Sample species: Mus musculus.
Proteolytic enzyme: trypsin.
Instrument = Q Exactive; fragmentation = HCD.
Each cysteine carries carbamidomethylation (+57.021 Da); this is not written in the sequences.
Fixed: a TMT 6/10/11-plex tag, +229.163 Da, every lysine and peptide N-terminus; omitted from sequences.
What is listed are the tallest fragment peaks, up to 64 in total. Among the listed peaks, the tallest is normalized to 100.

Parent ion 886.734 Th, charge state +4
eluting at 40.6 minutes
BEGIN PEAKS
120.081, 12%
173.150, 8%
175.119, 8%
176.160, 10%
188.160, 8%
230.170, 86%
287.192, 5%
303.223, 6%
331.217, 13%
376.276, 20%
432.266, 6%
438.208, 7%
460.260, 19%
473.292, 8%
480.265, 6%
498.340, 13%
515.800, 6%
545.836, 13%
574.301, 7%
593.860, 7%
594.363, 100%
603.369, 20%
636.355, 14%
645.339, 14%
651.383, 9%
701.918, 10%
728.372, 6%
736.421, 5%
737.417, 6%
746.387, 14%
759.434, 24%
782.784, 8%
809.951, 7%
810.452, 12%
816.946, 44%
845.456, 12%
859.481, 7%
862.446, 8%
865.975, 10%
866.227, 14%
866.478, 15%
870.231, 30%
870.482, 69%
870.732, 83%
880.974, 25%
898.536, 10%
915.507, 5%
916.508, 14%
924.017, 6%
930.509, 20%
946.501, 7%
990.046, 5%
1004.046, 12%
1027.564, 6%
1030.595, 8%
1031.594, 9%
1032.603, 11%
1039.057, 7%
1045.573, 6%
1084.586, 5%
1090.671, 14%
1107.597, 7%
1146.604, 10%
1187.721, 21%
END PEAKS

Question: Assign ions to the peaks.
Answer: Imm-F = 120.081, tag ion = 230.170, a1 = 303.223, b1 = 331.217, y1 = 376.276, a2 = 432.266, b2 = 460.260, y2-H2O = 473.292, y5-H2O^2 = 545.836, b4 = 574.301, y6-H2O^2 = 594.363, y6^2 = 603.369, y3-H2O = 636.355, b5 = 645.339, y7-H2O^2 = 651.383, b10^2 = 701.918, b6-H2O = 728.372, b6 = 746.387, b11^2 = 759.434, b12^2 = 816.946, b7 = 845.456, b13^2 = 880.974, b14^2 = 930.509, b8 = 946.501, b15^2 = 1004.046, b9-H2O = 1027.564, b9 = 1045.573, y5-H2O = 1090.671, y6-H2O = 1187.721

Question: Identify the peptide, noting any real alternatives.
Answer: TEGGATVTVKDDQVFSMNPPKYDK
Estimated confidence: 99%

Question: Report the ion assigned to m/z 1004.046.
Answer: The peak at m/z 1004.046 comes from b15^2, that is, the first 15 residues (TEGGATVTVKDDQVF), charge 2+.

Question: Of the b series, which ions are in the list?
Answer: b1, b2, b4, b5, b6, b7, b8, b9, b10, b11, b12, b13, b14 and b15.

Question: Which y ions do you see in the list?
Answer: y1 and y6.

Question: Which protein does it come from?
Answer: Myosin-4 (Myh4, Q5SX39), residues 64 to 87.